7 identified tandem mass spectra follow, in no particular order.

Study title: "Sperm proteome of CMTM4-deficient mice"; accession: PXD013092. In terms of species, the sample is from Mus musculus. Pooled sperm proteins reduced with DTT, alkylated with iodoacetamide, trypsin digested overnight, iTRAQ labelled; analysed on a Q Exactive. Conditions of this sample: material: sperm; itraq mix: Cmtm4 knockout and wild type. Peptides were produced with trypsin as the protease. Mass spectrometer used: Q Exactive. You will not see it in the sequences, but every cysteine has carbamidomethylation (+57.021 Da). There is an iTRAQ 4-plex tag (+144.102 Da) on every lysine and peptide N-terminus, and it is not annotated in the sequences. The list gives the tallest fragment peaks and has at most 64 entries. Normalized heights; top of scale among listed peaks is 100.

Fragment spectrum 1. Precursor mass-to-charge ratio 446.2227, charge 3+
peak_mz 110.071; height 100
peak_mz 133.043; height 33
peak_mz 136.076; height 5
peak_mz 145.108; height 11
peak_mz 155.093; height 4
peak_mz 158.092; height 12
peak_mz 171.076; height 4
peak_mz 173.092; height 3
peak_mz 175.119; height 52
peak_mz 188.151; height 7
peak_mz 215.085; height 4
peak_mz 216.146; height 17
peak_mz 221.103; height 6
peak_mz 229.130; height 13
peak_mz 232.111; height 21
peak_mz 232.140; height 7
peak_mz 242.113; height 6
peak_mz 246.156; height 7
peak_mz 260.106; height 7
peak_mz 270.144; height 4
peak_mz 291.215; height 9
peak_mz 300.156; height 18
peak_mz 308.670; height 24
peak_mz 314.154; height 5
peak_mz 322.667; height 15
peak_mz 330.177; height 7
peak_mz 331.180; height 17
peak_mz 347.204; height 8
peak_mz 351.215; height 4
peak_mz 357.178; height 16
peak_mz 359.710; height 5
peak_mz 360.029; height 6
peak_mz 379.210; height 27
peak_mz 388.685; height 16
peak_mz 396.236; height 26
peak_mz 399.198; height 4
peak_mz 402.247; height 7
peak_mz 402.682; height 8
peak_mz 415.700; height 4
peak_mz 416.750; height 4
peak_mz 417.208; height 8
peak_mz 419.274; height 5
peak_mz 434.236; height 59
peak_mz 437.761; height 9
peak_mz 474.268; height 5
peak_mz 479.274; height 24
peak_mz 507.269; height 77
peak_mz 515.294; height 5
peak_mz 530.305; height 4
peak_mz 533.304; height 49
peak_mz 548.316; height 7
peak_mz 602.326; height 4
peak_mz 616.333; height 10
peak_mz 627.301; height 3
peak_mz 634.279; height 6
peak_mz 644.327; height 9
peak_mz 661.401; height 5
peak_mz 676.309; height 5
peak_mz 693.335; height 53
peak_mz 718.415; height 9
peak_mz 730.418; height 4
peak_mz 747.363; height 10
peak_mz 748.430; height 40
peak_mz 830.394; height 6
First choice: AYQHCVSTAR (prob. 99%)
Formula: C53[13C]3H89N18[15N]O17S
Intensity explained: 70%
Protein match: MICOS complex subunit Mic25 (Chchd6, Q91VN4)
Order not shown by the fragments: none
Marked peaks: 110.071 = immonium H | 133.043 = immonium C(cam) | 136.076 = immonium Y | 145.108 = cleaved tag | 158.092 = y1-NH3+ | 173.092 = TA internal | 175.119 = y1+ | 188.151 = a1+ | 216.146 = b1+ | 229.130 = y2-NH3+ | 232.111 = CV-CO internal | 246.156 = y2+ | 260.106 = CV internal | 314.154 = b4-NH3++ | 322.667 = b4++ | 330.177 = y3-NH3+ | 347.204 = y3+ | 351.215 = a2+ | 379.210 = b2+ | 402.682 = b5++ | 415.700 = y7++ | 417.208 = y4-NH3+ | 434.236 = y4+ | 479.274 = a3+ | 507.269 = b3+ | 515.294 = y5-H2O+ | 533.304 = y5+ | 616.333 = a4+ | 627.301 = b4-NH3+ | 644.327 = b4+ | 676.309 = y6-NH3+ | 693.335 = y6+ | 830.394 = y7+

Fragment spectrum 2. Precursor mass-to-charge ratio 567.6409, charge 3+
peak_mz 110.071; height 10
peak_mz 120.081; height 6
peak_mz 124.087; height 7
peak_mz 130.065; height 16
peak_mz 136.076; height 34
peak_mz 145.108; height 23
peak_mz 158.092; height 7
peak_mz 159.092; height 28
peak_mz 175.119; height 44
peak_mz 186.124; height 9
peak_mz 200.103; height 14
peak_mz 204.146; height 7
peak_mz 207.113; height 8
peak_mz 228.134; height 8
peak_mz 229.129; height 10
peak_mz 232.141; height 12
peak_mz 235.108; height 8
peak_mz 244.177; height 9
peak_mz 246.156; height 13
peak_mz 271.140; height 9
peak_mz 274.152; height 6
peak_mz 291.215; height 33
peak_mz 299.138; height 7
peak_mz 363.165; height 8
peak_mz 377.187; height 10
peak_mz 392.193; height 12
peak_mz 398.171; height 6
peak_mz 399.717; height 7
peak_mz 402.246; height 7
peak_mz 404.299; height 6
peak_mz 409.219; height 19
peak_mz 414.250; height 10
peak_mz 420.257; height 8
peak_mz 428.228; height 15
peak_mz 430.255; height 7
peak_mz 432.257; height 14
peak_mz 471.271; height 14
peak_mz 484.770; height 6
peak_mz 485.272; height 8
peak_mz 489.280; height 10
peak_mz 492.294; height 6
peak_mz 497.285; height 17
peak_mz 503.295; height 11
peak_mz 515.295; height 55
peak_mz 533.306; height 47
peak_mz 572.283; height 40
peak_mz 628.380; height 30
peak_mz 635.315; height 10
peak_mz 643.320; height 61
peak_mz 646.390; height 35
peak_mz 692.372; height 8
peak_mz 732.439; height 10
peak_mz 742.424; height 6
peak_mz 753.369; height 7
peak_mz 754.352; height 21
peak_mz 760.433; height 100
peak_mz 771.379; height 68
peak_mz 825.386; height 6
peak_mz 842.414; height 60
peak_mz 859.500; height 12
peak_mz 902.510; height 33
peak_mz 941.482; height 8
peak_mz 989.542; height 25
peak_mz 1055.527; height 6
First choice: VSTTLNVAQAYYAR (prob. 99%)
Formula: C73[13C]3H121N20[15N]O23
Intensity explained: 70%
Protein match: Unconventional myosin-Ib (Myo1b, P46735)
Order not shown by the fragments: S2-T3
Marked peaks: 136.076 = immonium Y | 145.108 = cleaved tag | 158.092 = y1-NH3+ | 175.119 = y1+ | 200.103 = AQ internal | 207.113 = AY-CO internal | 228.134 = LN internal | 229.129 = y2-NH3+ | 235.108 = AY internal | 244.177 = b1+ | 246.156 = y2+ | 271.140 = AQA internal | 363.165 = QAY internal | 392.193 = y3-NH3+ | 398.171 = AYY internal | 409.219 = y3+ | 414.250 = b3-H2O+ | 432.257 = b3+ | 515.295 = b4-H2O+ | 533.306 = b4+ | 572.283 = y4+ | 628.380 = b5-H2O+ | 643.320 = y5+ | 646.390 = b5+ | 732.439 = a6+ | 742.424 = b6-H2O+ | 754.352 = y6-NH3+ | 760.433 = b6+ | 771.379 = y6+ | 825.386 = y7-NH3+ | 842.414 = y7+ | 859.500 = b7+ | 941.482 = y8+ | 1055.527 = y9+

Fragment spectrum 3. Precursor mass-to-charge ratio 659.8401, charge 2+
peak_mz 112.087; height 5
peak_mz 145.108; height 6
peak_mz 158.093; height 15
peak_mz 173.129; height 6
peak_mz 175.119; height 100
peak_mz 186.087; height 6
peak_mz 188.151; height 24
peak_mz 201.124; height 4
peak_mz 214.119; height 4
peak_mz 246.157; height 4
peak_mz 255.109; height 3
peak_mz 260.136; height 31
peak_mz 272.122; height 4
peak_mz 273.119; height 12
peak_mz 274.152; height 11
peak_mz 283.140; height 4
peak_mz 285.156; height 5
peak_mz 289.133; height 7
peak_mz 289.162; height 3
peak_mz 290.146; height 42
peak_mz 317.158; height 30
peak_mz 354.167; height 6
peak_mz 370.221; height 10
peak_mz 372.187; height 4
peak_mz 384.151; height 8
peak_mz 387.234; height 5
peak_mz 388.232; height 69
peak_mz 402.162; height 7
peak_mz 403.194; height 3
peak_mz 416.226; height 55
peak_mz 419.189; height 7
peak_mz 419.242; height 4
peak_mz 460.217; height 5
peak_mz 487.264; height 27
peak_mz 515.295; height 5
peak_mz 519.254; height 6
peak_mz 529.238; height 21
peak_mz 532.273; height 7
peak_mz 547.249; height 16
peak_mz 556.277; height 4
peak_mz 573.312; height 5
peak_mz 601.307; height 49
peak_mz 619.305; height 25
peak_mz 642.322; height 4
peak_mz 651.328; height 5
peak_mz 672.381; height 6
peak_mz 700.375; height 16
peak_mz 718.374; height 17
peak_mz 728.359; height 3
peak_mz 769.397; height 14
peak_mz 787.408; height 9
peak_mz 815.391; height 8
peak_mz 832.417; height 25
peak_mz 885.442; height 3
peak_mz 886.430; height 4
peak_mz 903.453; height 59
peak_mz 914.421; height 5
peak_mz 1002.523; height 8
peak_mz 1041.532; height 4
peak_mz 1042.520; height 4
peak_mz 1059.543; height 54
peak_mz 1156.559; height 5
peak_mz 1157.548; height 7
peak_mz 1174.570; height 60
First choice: DGVANVSIEDR (prob. 99%)
Formula: C51[13C]3H91N16[15N]O21
Intensity explained: 76%
Protein match: Superoxide dismutase [Cu-Zn] (Sod1, P08228)
Order not shown by the fragments: none
Marked peaks: 112.087 = immonium R-NH3 | 145.108 = cleaved tag | 158.093 = y1-NH3+ | 173.129 = SI-CO internal | 175.119 = y1+ | 186.087 = AN internal | 201.124 = SI internal | 214.119 = NV internal | 260.136 = b1+ | 273.119 = y2-NH3+ | 285.156 = VAN internal | 289.162 = a2+ | 290.146 = y2+ | 317.158 = b2+ | 372.187 = ANVS internal | 388.232 = a3+ | 402.162 = y3-NH3+ | 416.226 = b3+ | 419.189 = y3+ | 487.264 = b4+ | 532.273 = y4+ | 573.312 = a5+ | 601.307 = b5+ | 619.305 = y5+ | 651.328 = precursor-NH3++ | 672.381 = a6+ | 700.375 = b6+ | 718.374 = y6+ | 769.397 = b7-H2O+ | 787.408 = b7+ | 815.391 = y7-NH3+ | 832.417 = y7+ | 885.442 = y8-H2O+ | 886.430 = y8-NH3+ | 903.453 = y8+ | 1002.523 = y9+ | 1041.532 = y10-H2O+ | 1042.520 = y10-NH3+ | 1059.543 = y10+

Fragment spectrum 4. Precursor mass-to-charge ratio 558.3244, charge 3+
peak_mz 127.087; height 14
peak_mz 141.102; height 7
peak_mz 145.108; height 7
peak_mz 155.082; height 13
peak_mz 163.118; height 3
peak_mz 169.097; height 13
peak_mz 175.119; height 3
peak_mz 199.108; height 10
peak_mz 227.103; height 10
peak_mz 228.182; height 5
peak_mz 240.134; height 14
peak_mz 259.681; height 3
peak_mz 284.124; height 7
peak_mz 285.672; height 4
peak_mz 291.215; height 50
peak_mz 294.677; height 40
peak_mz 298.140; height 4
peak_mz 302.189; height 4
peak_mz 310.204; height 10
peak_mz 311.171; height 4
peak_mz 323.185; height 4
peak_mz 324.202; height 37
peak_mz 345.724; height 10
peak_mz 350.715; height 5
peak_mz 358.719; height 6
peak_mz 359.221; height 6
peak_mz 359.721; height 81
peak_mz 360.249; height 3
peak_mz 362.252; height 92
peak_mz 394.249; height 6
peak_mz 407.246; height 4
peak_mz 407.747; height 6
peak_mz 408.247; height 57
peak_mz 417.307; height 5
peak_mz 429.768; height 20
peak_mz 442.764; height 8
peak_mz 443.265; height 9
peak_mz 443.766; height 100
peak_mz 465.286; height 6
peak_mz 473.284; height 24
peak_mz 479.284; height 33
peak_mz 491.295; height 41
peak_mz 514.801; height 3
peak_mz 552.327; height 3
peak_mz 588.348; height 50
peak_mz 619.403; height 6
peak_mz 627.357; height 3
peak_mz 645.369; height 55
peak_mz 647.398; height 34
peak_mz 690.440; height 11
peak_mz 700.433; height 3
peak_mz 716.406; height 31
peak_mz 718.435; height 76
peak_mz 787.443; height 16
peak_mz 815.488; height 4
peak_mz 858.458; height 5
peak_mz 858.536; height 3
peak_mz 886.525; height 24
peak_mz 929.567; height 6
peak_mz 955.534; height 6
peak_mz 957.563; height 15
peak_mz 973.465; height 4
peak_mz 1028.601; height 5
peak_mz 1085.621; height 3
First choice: KTEAPAAAGPEAK (prob. 99%)
Formula: C65[13C]9H125N18[15N]3O22
Intensity explained: 89%
Protein match: Brain acid soluble protein 1 (Basp1, Q91XV3)
Order not shown by the fragments: none
Marked peaks: 127.087 = GP-CO internal | 141.102 = AP-CO internal | 145.108 = cleaved tag | 155.082 = GP internal | 169.097 = AP internal | 199.108 = PE-CO internal | 227.103 = PE internal | 240.134 = APA internal | 259.681 = b2++ | 284.124 = GPE internal | 285.672 = y4-H2O++ | 291.215 = y1+ | 294.677 = y4++ | 298.140 = EAP internal | 311.171 = APAA internal | 323.185 = y5++ | 324.202 = b3++ | 350.715 = b4-H2O++ | 359.721 = b4++ | 362.252 = y2+ | 408.247 = b5++ | 417.307 = b1+ | 443.766 = b6++ | 473.284 = y3-H2O+ | 479.284 = b7++ | 491.295 = y3+ | 514.801 = b8++ | 552.327 = precursor-H2O+++ | 588.348 = y4+ | 619.403 = a3+ | 627.357 = y5-H2O+ | 645.369 = y5+ | 647.398 = b3+ | 690.440 = a4+ | 716.406 = y6+ | 718.435 = b4+ | 787.443 = y7+ | 815.488 = b5+ | 886.525 = b6+ | 929.567 = a7+ | 955.534 = y9+ | 957.563 = b7+ | 1028.601 = b8+ | 1085.621 = b9+

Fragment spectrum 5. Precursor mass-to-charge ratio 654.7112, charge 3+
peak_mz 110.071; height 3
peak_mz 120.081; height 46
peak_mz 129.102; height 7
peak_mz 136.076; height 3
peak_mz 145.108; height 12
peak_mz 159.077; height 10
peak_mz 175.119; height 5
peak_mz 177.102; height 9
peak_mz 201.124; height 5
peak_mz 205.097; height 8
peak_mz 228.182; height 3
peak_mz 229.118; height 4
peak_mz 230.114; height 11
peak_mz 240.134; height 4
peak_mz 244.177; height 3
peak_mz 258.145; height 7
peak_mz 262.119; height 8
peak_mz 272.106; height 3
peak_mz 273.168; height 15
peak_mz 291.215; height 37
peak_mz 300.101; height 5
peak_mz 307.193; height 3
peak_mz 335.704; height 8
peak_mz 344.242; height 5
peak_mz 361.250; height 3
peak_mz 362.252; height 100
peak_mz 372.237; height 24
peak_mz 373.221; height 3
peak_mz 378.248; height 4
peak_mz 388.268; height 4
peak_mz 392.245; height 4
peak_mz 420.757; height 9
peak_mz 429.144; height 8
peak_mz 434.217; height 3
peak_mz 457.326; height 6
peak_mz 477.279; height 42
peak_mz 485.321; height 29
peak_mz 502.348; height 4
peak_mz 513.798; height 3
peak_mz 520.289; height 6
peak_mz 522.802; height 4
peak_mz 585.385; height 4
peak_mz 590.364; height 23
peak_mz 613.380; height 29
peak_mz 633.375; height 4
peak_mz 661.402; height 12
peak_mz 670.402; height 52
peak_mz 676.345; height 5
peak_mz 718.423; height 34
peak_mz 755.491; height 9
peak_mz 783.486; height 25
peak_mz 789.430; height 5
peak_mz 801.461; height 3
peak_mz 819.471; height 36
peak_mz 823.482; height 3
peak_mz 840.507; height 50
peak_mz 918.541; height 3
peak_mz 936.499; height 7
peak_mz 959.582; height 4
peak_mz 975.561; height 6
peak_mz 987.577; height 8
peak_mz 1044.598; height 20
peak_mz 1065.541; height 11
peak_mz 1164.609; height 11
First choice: QVLQGLGFGVTGALDAK (prob. 99%)
Formula: C83[13C]6H148N22[15N]2O25
Intensity explained: 83%
Protein match: Serine (or cysteine) peptidase inhibitor, clade A (alpha-1 antiproteinase, antitrypsin), member 16 (Serpina16, D3Z660)
Order not shown by the fragments: none
Marked peaks: 120.081 = immonium F | 145.108 = cleaved tag | 159.077 = TG internal | 177.102 = GF-CO internal | 201.124 = VT internal | 205.097 = GF internal | 229.118 = LD internal | 230.114 = TGA internal | 240.134 = GVT-H2O internal | 258.145 = GVT internal | 262.119 = GFG internal | 273.168 = b1+ | 291.215 = y1+ | 344.242 = a2+ | 362.252 = y2+ | 372.237 = b2+ | 457.326 = a3+ | 477.279 = y3+ | 485.321 = b3+ | 585.385 = a4+ | 590.364 = y4+ | 613.380 = b4+ | 661.402 = y5+ | 670.402 = b5+ | 718.423 = y6+ | 755.491 = a6+ | 783.486 = b6+ | 801.461 = y7-H2O+ | 819.471 = y7+ | 823.482 = b7-NH3+ | 840.507 = b7+ | 918.541 = y8+ | 959.582 = a8+ | 975.561 = y9+ | 987.577 = b8+ | 1044.598 = b9+

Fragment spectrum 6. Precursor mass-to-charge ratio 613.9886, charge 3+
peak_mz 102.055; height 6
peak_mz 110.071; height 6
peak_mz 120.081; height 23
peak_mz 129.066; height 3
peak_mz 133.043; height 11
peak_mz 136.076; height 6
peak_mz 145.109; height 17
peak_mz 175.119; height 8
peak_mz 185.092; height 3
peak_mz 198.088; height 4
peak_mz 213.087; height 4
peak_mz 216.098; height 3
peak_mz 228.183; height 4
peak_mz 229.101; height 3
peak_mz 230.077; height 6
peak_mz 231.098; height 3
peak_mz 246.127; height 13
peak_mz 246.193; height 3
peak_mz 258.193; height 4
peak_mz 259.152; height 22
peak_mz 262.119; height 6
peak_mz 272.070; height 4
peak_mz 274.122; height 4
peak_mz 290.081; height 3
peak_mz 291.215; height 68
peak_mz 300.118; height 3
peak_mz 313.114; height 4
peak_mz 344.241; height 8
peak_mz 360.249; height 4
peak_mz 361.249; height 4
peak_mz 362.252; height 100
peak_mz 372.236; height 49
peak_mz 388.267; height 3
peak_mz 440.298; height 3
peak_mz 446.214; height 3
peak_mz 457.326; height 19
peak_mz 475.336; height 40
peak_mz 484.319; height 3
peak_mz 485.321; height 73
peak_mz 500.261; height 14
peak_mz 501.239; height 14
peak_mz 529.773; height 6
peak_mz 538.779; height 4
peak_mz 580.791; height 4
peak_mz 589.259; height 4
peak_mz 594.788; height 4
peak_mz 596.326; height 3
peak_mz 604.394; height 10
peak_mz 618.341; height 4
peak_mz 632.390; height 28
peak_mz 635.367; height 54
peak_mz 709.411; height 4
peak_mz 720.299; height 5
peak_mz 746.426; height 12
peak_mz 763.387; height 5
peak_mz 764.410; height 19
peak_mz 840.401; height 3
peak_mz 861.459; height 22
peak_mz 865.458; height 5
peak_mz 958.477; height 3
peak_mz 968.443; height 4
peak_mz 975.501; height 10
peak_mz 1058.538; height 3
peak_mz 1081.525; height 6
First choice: NLLFNDNTECLAK (prob. 99%)
Formula: C74[13C]6H130N20[15N]2O25S
Intensity explained: 82%
Protein match: Lactotransferrin (Ltf, P08071)
Order not shown by the fragments: none
Marked peaks: 102.055 = immonium E | 120.081 = immonium F | 133.043 = immonium C(cam) | 145.109 = cleaved tag | 198.088 = NT-H2O internal | 213.087 = TE-H2O internal | 216.098 = NT internal | 230.077 = ND internal | 231.098 = TE internal | 246.127 = CL-CO internal | 259.152 = b1+ | 262.119 = FN internal | 272.070 = EC-H2O internal | 274.122 = CL internal | 290.081 = EC internal | 291.215 = y1+ | 344.241 = a2+ | 362.252 = y2+ | 372.236 = b2+ | 457.326 = a3+ | 475.336 = y3+ | 485.321 = b3+ | 604.394 = a4+ | 618.341 = y4-NH3+ | 632.390 = b4+ | 635.367 = y4+ | 746.426 = b5+ | 764.410 = y5+ | 861.459 = b6+ | 865.458 = y6+ | 958.477 = b7-NH3+ | 975.501 = b7+ | 1058.538 = b8-H2O+

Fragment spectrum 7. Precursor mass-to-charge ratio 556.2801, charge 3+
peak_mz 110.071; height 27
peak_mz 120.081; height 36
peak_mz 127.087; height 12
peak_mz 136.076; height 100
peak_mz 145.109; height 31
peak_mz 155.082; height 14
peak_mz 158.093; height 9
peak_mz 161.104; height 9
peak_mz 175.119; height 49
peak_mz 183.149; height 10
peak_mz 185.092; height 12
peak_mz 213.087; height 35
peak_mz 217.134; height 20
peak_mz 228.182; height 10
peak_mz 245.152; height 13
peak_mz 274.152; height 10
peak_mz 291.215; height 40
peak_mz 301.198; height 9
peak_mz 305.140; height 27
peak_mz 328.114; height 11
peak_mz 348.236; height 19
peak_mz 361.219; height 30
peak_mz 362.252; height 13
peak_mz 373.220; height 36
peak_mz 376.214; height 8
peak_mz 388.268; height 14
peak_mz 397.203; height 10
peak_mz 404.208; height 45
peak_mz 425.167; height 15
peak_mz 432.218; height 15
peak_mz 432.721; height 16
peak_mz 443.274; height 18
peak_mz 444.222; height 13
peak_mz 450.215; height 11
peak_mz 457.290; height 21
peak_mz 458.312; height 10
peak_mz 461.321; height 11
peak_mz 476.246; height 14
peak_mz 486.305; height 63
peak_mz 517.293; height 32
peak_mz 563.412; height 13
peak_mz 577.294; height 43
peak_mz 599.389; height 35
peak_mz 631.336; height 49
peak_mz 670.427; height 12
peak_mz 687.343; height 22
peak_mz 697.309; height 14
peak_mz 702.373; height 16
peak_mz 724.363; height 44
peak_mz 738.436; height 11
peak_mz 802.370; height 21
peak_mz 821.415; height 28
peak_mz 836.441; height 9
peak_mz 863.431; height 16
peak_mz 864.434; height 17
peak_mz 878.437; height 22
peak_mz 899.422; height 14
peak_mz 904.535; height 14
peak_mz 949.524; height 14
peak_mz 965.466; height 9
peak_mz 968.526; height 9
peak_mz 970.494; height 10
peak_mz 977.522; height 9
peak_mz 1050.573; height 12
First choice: CVINASGPFTDSVR (prob. 99%)
Formula: C68[13C]3H115N20[15N]O23S
Intensity explained: 36%
Protein match: Glycerol-3-phosphate dehydrogenase, mitochondrial (Gpd2, Q64521)
Order not shown by the fragments: S12-V13
Marked peaks: 120.081 = immonium F | 145.109 = cleaved tag | 158.093 = y1-NH3+ | 175.119 = y1+ | 305.140 = b1+ | 361.219 = y3+ | 376.214 = a2+ | 404.208 = b2+ | 476.246 = y4+ | 517.293 = b3+ | 577.294 = y5+ | 631.336 = b4+ | 702.373 = b5+ | 724.363 = y6+ | 821.415 = y7+ | 878.437 = y8+ | 965.466 = y9+